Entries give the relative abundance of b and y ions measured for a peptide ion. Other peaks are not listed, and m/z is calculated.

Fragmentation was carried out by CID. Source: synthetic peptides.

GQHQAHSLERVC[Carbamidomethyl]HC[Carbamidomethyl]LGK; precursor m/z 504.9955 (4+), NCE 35
147.113	292 y1
159.113	35 y3^2
186.087	2144 b2
204.134	871 y2
205.441	108 y5^3
226.106	388 b4^2
239.128	174 y4^2
249.449	720 b7^3
258.784	233 y6^3
287.144	184 b8^3
307.658	1180 y5^2
317.218	299 y3
323.146	836 b3
330.154	3293 b6^2
330.158	3293 b9^3
373.670	1219 b7^2
382.192	277 b10^3
386.855	213 y9^3
415.215	402 b11^3
424.550	228 y10^3
430.212	833 b8^2
451.205	1180 b4
468.558	1323 b12^3
477.249	3464 y4
494.733	648 b9^2
514.244	613 b13^3
515.258	700 y8^2
522.242	285 b5
522.926	1522 y13^3
565.612	1946 y14^3
567.588	2781 b14^3
579.779	1564 y9^2
605.283	10000 b15^3
614.308	648 y5
622.318	444 b11^2
624.290	5977 b16^3
636.321	3665 y10^2
659.301	460 b6
679.837	6138 y11^2
702.333	524 b12^2
746.333	236 b7
748.366	1160 y12^2
770.863	1083 b13^2
783.885	2793 y13^2
847.914	1102 y14^2
850.878	229 b14^2
873.407	101 y7
988.460	79 b9
1158.551	38 y9

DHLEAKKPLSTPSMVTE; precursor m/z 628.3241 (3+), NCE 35
248.114	22 b4^2
249.108	1288 y2
253.093	241 b2
347.680	24 b6^2
348.177	134 y3
366.177	218 b3
411.727	149 b7^2
460.253	65 b8^2
479.217	41 y4
495.220	242 b4
516.795	188 b9^2
566.249	277 y5
566.257	277 b5
595.310	155 y11^2
610.835	1974 b11^2
659.358	60 y12^2
659.362	60 b12^2
663.302	135 y6
694.352	233 b6
702.878	240 b13^2
759.398	361 y14^2
764.349	167 y7
768.398	1512 b14^2
815.940	457 y15^2
817.932	10000 b15^2
822.447	118 b7
851.382	279 y8
868.456	5708 b16^2
884.469	174 y16^2
919.500	15 b8
964.466	22 y9
1032.584	133 b9
1061.518	120 y10
1119.616	19 b10
1189.613	1 y11
1220.663	12 b11

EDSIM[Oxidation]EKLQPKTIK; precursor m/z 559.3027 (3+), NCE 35
181.126	140 y3^2
245.077	232 b2
245.173	232 y4^2
260.197	123 y2
293.700	986 y5^2
332.109	88 b3
357.729	79 y6^2
361.245	258 y3
414.271	403 y7^2
425.187	33 b7^2
445.193	98 b4
478.319	10000 y8^2
481.729	349 b8^2
489.340	176 y4
542.840	2021 y9^2
545.758	126 b9^2
586.392	6113 y5
592.228	32 b5
594.284	21 b10^2
616.358	4812 y10^2
658.332	74 b11^2
672.900	670 y11^2
708.856	132 b12^2
714.451	417 y6
716.416	4141 y12^2
721.271	148 b6
765.398	2250 b13^2
827.535	247 y7
849.366	84 b7
955.630	42 y8
962.450	111 b8
1084.672	7 y9
1090.509	91 b9
1187.561	26 b10

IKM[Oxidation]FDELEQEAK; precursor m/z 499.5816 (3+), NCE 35
147.113	249 y1
174.100	29 y3^2
195.114	17 b3^2
218.150	1283 y2
238.129	197 y4^2
242.186	245 b2
268.649	48 b4^2
302.650	699 y5^2
326.162	1826 b5^2
347.193	853 y3
359.193	2776 y6^2
389.222	194 b3
390.683	1984 b6^2
423.714	182 y7^2
447.225	4729 b7^2
475.251	4753 y4
481.227	841 y8^2
511.747	951 b8^2
536.290	406 b4
554.761	208 y9^2
575.776	872 b9^2
604.294	10000 y5
628.279	856 y10^2
640.297	1833 b10^2
651.317	957 b5
675.816	637 b11^2
692.327	2722 y11^2
717.378	2346 y6
780.360	3308 b6
846.420	730 y7
893.444	1111 b7
1022.486	165 b8
1150.545	37 b9
1255.551	13 y10

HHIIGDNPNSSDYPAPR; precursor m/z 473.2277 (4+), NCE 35
138.066	4 b2^2
172.108	34 y3^2
175.119	155 y1
194.608	10 b3^2
220.634	2688 y4^2
225.119	40 b6^3
251.150	334 b4^2
263.133	36 b7^3
272.172	651 y2
275.125	166 b2
279.661	31 b5^2
295.484	61 b8^3
302.166	1234 y5^2
333.498	522 b9^3
337.174	99 b6^2
343.209	612 y3
359.680	264 y6^2
362.509	1410 b10^3
388.209	311 b3
391.520	247 b11^3
394.196	1190 b7^2
403.196	338 y7^2
429.862	1019 b12^3
440.262	6929 y4
442.722	436 b8^2
446.712	523 y8^2
484.216	906 b13^3
499.744	1035 b9^2
501.293	369 b4
503.733	83 y9^2
516.567	289 b14^3
540.246	332 b15^3
543.260	1019 b10^2
552.259	473 y10^2
558.315	154 b5
572.597	381 b16^3
586.776	466 b11^2
603.325	1019 y5
609.281	222 y11^2
644.289	10000 b12^2
666.794	29 y12^2
673.342	145 b6
695.305	186 y13^2
718.352	807 y6
725.821	2944 b13^2
751.847	175 y14^2
774.347	42 b14^2
787.385	243 b7
805.384	268 y7
808.389	10 y15^2
858.392	80 b16^2
876.919	3 y16^2
884.437	25 b8
892.416	222 y8
1103.512	4 y10

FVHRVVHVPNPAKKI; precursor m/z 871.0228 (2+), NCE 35
487.788	726 b8^2
540.304	391 b4
556.382	2112 y5
593.336	398 b10^2
639.373	482 b5
738.441	3965 b6
741.428	2729 b13^2
767.477	3508 y7
797.489	1030 y14^2
805.476	10000 b14^2
875.500	671 b7
974.568	7559 b8
1003.605	1532 y9
1185.664	1483 b10
1353.754	1174 b12
1481.849	228 b13

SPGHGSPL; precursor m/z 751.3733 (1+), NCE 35
229.155	175 y2
316.187	154 y3
373.208	255 y4
379.172	1223 b4
436.194	927 b5
510.267	1787 y5
523.226	10000 b6
567.289	4695 y6
620.279	865 b7
664.341	554 y7

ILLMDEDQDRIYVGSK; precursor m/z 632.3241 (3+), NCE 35
227.175	643 b2
234.145	18 y2
277.153	12 y5^2
340.259	171 b3
390.235	53 y4
469.259	161 y8^2
471.300	95 b4
533.288	176 y9^2
553.298	13 y5
586.327	67 b5
590.801	111 y10^2
615.295	389 b10^2
655.323	288 y11^2
666.382	66 y6
671.837	53 b11^2
712.836	1060 y12^2
715.370	24 b6
778.357	2151 y13^2
822.483	46 y7
830.396	58 b7
831.414	44 b14^2
834.898	10000 y14^2
874.930	105 b15^2
891.441	714 y15^2
937.510	3 y8
958.455	4 b8
1065.569	6 y9
1229.583	3 b10
1342.667	8 b11

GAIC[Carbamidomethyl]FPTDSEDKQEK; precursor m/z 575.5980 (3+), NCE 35
242.150	407 b3
266.658	20 y4^2
276.155	19 y2
324.172	20 y5^2
402.181	353 b4
404.214	16 y3
432.209	157 y7^2
489.722	74 y8^2
540.246	182 y9^2
549.249	389 b5
588.773	1542 y10^2
646.302	28 b6
647.336	36 y5
662.307	4216 y11^2
725.319	31 b13^2
742.322	10000 y12^2
747.349	40 b7
776.378	28 y6
789.841	71 b14^2
798.864	2201 y13^2
834.383	17 y14^2
862.376	27 b8
863.411	52 y7
949.408	7 b9
978.437	12 y8
1078.451	6 b10
1079.485	7 y9
1176.538	15 y10
1193.478	9 b11

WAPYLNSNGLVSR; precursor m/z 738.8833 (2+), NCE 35
258.124	129 b2
262.151	136 y2
323.188	10 y6^2
355.176	103 b3
361.219	181 y3
474.303	74 y4
480.267	41 y9^2
518.240	79 b4
531.325	288 y5
610.325	10000 y11^2
631.324	1261 b5
645.368	757 y6
732.400	197 y7
745.367	18 b6
832.399	210 b7
846.443	739 y8
946.442	341 b8
959.527	387 y9
1003.463	27 b9
1116.547	67 b10
1122.590	119 y10
1215.616	128 b11
1219.643	695 y11
1290.680	18 y12
1302.648	114 b12

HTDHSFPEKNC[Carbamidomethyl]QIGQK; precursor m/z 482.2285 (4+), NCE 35
147.113	113 y1
193.415	16 b5^3
223.142	72 y4^2
239.114	85 b2
242.438	19 b6^3
246.104	544 b4^2
274.789	101 b7^3
275.171	101 y2
287.171	39 y5^2
289.620	984 b5^2
332.193	316 y3
354.141	2086 b3
363.154	998 b6^2
367.187	140 y6^2
368.854	49 y9^3
398.516	191 b10^3
401.205	2123 y10^3
411.680	106 b7^2
424.208	281 y7^2
445.277	438 y4
450.227	652 y11^3
451.860	491 b11^3
476.201	1188 b8^2
488.256	262 y8^2
491.200	340 b4
494.546	121 b12^3
524.924	199 y13^3
532.240	103 b13^3
540.249	118 b9^2
551.248	228 b14^3
552.777	304 y9^2
563.267	128 y14^3
573.336	181 y5
578.232	437 b5
593.934	193 b15^3
596.949	636 y15^3
597.270	636 b10^2
601.303	10000 y10^2
674.838	1298 y11^2
677.286	63 b11^2
718.354	734 y12^2
725.300	363 b6
733.366	208 y6
741.315	88 b12^2
786.883	63 y13^2
826.368	78 b14^2
844.396	3 y14^2
847.409	121 y7
951.396	27 b8
975.504	46 y8
1104.547	14 y9